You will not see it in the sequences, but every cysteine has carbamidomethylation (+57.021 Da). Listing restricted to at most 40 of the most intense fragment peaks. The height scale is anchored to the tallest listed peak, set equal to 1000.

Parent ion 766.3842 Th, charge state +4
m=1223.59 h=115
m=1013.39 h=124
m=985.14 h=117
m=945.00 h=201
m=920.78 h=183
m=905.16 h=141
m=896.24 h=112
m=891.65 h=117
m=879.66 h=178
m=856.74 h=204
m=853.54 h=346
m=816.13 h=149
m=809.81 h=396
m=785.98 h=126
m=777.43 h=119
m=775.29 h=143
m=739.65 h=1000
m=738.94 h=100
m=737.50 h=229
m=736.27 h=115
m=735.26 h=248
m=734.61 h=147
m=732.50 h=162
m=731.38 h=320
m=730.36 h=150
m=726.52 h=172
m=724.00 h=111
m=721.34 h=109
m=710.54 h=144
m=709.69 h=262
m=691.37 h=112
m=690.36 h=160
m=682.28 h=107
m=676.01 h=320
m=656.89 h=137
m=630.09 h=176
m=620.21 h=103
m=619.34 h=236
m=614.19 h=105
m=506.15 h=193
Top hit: CAIIKTSLGKVTLYYQQGCTSALNCGR, probability 90%
Elemental formula: C130H216N38O41S3
Error: -2.3 ppm
Backbone bonds with an ion: 10 of 26
Protein: HEP21 secreted LY6/PLAUR domain containing, MHCB region (HEP21, E6N1V2)
Residues: 49-75
Taxon: Gallus gallus
Peak annotations: 506.15 is y_4 | 619.34 is y_5 | 690.36 is y_6 | 777.43 is y_7 | 1223.59 is y_11 | 896.24 is y_15 2+ | 775.29 is b_14 2+ | 856.74 is b_15 2+ | 920.78 is b_16 2+ | 614.19 is b_16 3+ | 656.89 is b_17 3+ | 1013.39 is b_18 2+ | 676.01 is b_18 3+ | 853.54 is b_23 3+ | 620.21 is y_5 13C

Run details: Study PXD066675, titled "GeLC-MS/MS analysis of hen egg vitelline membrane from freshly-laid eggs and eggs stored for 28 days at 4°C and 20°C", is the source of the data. Derived from Gallus gallus. Conditions of this sample: strain: Lohmann Tradition laying hens; material: egg vitelline membrane; time: 28 days storage; treatment: storage at 4 °C. Protein digestion was performed with trypsin. Instrument used: LTQ Orbitrap Velos. Low-resolution MS/MS; allow 0.5 m/z on fragment masses.